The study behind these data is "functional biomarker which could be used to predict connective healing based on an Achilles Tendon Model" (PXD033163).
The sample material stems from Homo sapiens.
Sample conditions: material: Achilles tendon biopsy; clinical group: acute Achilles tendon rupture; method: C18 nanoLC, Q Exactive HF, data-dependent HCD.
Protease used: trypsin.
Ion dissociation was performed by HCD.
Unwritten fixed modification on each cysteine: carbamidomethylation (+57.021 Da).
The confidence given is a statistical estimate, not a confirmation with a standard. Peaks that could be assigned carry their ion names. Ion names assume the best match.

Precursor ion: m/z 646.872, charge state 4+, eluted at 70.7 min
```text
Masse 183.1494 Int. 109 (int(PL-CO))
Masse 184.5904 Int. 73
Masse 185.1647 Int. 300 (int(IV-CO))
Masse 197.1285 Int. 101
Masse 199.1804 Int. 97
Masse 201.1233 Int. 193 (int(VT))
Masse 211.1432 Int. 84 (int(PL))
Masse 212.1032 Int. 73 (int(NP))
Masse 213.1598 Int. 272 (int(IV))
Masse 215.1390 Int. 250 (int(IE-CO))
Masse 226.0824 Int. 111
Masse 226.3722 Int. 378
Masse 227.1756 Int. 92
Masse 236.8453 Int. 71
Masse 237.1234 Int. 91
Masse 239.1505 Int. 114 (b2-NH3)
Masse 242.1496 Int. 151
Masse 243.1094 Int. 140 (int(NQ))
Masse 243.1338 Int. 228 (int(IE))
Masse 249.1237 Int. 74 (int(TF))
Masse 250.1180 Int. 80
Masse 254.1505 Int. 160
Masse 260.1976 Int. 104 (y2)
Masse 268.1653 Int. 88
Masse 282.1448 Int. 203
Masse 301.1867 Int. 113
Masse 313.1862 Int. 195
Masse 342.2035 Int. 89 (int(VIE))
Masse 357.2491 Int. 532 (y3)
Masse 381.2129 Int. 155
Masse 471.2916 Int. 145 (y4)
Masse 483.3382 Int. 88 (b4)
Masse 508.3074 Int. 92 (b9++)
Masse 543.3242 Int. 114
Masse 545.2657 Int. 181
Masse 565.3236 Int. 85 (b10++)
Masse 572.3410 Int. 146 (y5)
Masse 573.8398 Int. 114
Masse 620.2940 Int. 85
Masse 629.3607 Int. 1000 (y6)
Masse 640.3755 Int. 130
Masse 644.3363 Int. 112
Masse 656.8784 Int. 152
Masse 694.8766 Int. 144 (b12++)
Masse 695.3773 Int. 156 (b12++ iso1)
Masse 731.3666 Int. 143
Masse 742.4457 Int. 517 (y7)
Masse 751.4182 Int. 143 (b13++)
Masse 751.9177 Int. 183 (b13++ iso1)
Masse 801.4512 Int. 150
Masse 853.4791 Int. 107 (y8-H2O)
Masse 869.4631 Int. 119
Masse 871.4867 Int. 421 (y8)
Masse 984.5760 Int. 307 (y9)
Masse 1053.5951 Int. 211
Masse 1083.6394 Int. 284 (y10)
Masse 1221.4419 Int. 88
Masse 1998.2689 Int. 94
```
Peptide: VRKVTFNGLNQMIVIELGTNPLK
Certainty: high
Modifications: none; Intensity explained: 62%; Backbone bonds with an ion: 13 of 22; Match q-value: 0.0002; Precursor neutral mass: 2583.459 Da